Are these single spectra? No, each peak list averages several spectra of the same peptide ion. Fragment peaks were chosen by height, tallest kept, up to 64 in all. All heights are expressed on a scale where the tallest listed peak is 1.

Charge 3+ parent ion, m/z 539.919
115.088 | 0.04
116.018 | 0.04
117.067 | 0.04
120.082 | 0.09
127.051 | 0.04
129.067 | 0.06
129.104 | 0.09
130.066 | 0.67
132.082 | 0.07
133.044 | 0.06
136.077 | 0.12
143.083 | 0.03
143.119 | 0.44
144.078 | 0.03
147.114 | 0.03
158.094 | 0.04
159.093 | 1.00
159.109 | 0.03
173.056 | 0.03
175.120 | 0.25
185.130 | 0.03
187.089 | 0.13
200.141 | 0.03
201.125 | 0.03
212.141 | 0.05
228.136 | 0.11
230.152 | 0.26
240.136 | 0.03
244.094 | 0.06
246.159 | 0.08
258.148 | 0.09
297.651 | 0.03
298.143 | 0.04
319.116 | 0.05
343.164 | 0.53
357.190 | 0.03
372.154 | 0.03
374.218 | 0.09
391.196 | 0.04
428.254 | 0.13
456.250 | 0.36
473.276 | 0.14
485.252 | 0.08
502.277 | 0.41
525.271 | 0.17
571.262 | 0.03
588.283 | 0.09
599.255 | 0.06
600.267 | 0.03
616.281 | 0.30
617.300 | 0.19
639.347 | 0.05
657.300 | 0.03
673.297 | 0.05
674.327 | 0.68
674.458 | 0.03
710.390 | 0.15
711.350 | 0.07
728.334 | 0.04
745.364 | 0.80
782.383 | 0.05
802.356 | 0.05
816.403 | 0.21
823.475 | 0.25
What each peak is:
175.120 y1
246.159 y2
374.218 y3
502.277 y4
617.300 y5
674.327 y6
745.364 y7
816.403 y8
228.136 b2
343.164 b3
456.250 b4
616.281 b5
802.356 b6
158.094 y1-NH3
357.190 y3-NH3
485.252 y4-NH3
657.300 y6-NH3
728.334 y7-NH3
143.119 a1
200.141 a2
428.254 a4
588.283 a5
115.088 internal-AA-CO
129.067 internal-AG
143.083 internal-AA
173.056 internal-GD
244.094 internal-DQ
372.154 internal-DQQ
133.044 imm. C(cam)
159.093 imm. W
Shortlist: {"[Carbamidomethyl]-IGDLC[Carbamidomethyl]WAAGDQQAR": 0.99}
PTMs: carbamidomethylation on the N-terminus and carbamidomethylation on C5
Elemental formula: C67H104N22O23S
Intensity explained: 67%
Bonds covered: 12 of 13
Order not fixed by the main ion series: I1-G2

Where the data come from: The sample was obtained from Escherichia coli. Method used for fragmentation: HCD.